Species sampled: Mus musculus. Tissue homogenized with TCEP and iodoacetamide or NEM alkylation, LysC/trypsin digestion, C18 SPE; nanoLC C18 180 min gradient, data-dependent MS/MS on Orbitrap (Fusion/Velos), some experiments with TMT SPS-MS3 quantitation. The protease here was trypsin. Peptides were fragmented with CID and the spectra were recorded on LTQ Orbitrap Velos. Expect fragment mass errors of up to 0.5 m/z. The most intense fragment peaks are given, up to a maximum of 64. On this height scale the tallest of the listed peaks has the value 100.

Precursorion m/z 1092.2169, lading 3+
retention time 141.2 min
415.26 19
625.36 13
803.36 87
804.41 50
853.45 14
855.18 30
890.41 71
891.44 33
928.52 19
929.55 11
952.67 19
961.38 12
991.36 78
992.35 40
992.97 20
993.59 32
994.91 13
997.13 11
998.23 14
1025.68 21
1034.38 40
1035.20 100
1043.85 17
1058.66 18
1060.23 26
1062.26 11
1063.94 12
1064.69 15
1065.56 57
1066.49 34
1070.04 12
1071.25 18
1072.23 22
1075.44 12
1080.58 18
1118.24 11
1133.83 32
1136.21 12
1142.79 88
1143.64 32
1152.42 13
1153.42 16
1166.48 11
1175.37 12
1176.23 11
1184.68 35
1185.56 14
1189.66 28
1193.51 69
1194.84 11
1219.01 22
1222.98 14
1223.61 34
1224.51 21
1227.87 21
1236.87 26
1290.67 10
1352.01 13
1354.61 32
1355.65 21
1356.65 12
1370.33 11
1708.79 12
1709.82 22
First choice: [TMT6plex]-GQPLC[Nethylmaleimide]VLSAMK[Biotin]M[Oxidation]ETVVTSPMEGTIR [85%]
Monoisotopic mass: 3273.6143 Da | Precursor mass error: +4.5 ppm | Explained intensity: 56% | Bond coverage: 14 of 24 | Order not fixed by the main ion series: G1-Q2, P3-L4, V6-L7, P19-R25
Annotation: 803.36 = y7, 890.41 = y8, 991.36 = y9, 1189.66 = y11, 1290.67 = y12, 961.38 = y15(2+), 1062.26 = y17(2+), 415.26 = b2, 625.36 = b4, 853.45 = b5, 1065.56 = b7, 1223.61 = b9, 1354.61 = b10, 1708.79 = b11, 855.18 = b11(2+), 928.52 = b12(2+), 992.97 = b13(2+), 1043.85 = b14(2+), 1142.79 = b16(2+), 1193.51 = b17(2+), 1236.87 = b18(2+), 804.41 = y7 13C, 891.44 = y8 13C, 992.35 = y9 13C, 1066.49 = b7 13C, 1224.51 = b9 13C, 1355.65 = b10 13C